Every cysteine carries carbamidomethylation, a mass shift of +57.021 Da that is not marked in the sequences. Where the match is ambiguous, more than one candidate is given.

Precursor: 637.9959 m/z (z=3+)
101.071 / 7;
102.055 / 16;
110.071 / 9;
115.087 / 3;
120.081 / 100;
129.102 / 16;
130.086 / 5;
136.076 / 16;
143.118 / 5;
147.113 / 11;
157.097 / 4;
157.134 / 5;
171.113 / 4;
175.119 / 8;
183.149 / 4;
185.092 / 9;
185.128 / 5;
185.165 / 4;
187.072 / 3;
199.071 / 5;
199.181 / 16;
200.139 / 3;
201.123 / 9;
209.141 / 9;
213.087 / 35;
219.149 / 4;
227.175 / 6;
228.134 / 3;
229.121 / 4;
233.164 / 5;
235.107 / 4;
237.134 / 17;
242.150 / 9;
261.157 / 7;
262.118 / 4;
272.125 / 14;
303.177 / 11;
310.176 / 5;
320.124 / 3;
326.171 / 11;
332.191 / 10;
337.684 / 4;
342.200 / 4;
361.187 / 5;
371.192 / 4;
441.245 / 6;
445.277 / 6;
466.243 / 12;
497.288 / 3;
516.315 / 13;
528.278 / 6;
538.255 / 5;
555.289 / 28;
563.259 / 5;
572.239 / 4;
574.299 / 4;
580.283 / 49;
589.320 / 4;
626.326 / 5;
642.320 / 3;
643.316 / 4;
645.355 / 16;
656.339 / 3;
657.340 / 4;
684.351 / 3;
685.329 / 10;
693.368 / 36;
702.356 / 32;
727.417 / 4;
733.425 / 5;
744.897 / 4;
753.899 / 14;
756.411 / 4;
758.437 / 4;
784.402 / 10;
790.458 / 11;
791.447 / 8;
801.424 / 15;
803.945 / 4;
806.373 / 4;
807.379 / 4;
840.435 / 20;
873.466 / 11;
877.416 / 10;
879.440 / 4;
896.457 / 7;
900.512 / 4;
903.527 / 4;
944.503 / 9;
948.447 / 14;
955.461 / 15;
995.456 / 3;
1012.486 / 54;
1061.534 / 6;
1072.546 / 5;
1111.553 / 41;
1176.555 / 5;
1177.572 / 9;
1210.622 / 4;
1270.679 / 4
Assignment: LQAQNFVVGDFINYGAR
Estimated confidence: firm
Alternative assignments: none
PTMs: none; Calculated monoisotopic mass: 1910.9639 Da; Precursor mass error: +1.0 ppm; Bond coverage: 13 of 16; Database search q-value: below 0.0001; Precursor neutral mass: 1910.966 Da
Matched peaks: {"175.119": "y1", "303.177": "y3", "466.243": "y4", "580.283": "y5", "693.368": "y6", "840.435": "y7", "955.461": "y8", "1012.486": "y9", "1111.553": "y10", "1210.622": "y11", "242.150": "b2", "441.245": "b4", "555.289": "b5", "702.356": "b6", "801.424": "b7", "1072.546": "b10", "563.259": "y5-NH3", "995.456": "y9-NH3", "684.351": "b6-H2O", "685.329": "b6-NH3", "784.402": "b7-NH3", "129.102": "int(VG-CO)", "157.097": "int(VG)", "200.139": "int(IN-CO)", "228.134": "int(IN)", "262.118": "int(NF)", "272.125": "int(VGD)", "320.124": "int(GDF)", "361.187": "int(NFV)", "371.192": "int(VVGD)", "101.071": "immonium Q", "120.081": "immonium F", "136.076": "immonium Y"}
Probably co-isolated: HVFLEKPPGATLSEVADLEALANK, 4+, precursor 638.10. Ions: y1 147.113, b2 237.134, y2 261.157, y3 332.191, y4 445.277, b4 497.288, y5 516.315, b5 626.326, y6 645.355, y7 758.437, y8 873.466, y9 944.503

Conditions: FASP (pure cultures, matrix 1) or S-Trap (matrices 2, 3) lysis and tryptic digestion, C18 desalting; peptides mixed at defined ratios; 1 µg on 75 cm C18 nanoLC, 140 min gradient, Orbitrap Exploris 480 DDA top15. Enzyme used for proteolysis: trypsin. Instrument: Orbitrap Exploris 480 (fragmentation by HCD).